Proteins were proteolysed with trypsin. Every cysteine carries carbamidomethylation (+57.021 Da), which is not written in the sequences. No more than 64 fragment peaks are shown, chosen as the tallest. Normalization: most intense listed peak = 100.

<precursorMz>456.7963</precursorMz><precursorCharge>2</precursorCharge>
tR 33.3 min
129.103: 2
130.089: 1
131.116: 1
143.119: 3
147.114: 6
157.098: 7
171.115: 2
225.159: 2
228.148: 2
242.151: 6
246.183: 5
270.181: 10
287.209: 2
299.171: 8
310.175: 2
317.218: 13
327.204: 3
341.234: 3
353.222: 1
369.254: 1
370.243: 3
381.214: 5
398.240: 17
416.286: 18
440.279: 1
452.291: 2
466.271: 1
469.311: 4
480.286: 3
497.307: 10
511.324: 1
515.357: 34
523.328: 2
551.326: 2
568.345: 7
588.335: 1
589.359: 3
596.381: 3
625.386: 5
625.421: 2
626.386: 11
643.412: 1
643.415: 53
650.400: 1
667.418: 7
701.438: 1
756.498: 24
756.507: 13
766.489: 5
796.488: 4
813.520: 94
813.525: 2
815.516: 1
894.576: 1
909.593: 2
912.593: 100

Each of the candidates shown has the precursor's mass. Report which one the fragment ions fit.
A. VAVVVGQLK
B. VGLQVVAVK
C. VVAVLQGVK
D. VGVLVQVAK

B, i.e. VGLQVVAVK. How many b and y ions does each candidate match? 7 for A, 15 for B, 8 for C and 8 for D.

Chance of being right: 99%
Identified fragments: 147.114 is y(1), 246.183 is y(2), 317.218 is y(3), 416.286 is y(4), 515.357 is y(5), 643.415 is y(6), 756.498 is y(7), 813.520 is y(8), 157.098 is b(2), 270.181 is b(3), 398.240 is b(4), 497.307 is b(5), 596.381 is b(6), 667.418 is b(7), 766.489 is b(8), 130.089 is y(1)-NH3, 626.386 is y(6)-NH3, 370.243 is y(7)-NH3++, 796.488 is y(8)-NH3, 381.214 is b(4)-NH3, 480.286 is b(5)-NH3, 650.400 is b(7)-NH3, 129.103 is a(2), 469.311 is a(5), 912.593 is precursor, 143.119 is int GL-CO, 171.115 is int GL, 242.151 is int LQ, 299.171 is int GLQ, 327.204 is int QVV